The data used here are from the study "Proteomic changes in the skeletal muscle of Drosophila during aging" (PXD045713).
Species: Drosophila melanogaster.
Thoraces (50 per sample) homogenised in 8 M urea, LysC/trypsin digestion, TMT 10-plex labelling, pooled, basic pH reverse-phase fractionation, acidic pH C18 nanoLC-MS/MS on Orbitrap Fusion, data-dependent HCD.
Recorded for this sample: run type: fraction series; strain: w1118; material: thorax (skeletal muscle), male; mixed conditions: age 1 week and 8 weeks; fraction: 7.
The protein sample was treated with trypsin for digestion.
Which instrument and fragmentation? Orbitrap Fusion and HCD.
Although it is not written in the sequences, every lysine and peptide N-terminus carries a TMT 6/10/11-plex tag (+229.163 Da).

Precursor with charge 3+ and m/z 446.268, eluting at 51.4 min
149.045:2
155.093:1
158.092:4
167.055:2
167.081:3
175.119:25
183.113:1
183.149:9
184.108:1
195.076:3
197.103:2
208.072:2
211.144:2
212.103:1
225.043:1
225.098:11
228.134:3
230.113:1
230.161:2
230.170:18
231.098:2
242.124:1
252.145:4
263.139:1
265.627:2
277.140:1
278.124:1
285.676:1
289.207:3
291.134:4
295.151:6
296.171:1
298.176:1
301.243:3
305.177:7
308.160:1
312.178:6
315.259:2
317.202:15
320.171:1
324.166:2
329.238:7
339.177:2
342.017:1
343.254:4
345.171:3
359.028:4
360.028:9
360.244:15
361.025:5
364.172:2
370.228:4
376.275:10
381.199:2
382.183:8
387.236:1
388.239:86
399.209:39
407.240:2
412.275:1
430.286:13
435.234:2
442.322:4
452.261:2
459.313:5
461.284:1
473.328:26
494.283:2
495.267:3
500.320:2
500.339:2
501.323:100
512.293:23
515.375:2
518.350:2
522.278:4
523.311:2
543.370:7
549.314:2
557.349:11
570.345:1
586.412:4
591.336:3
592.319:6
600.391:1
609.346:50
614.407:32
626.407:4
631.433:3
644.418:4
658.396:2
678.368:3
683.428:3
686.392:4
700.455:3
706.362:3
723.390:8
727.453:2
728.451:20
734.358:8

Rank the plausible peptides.
SAILNPLSHR
Chance of being right: 99%
Other candidates: none close

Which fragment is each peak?
175.12 is y1, 312.18 is y2, 399.21 is y3, 512.29 is y4, 609.35 is y5, 305.18 is y5(2+), 723.39 is y6, 317.20 is b1, 388.24 is b2, 501.32 is b3, 614.41 is b4, 728.45 is b5, 158.09 is y1-NH3, 295.15 is y2-NH3, 381.20 is y3-H2O, 382.18 is y3-NH3, 494.28 is y4-H2O, 495.27 is y4-NH3, 591.34 is y5-H2O, 592.32 is y5-NH3, 296.17 is y5-H2O(2+), 706.36 is y6-NH3, 370.23 is b2-H2O, 289.21 is a1, 360.24 is a2, 473.33 is a3, 586.41 is a4, 700.46 is a5, 183.15 is internal PL-CO, 184.11 is internal NP-CO, 197.10 is internal SH-CO, 211.14 is internal PL, 212.10 is internal NP, 225.10 is internal SH, 228.13 is internal LN, 298.18 is internal PLS, 435.23 is internal PLSH, 230.17 is intact tag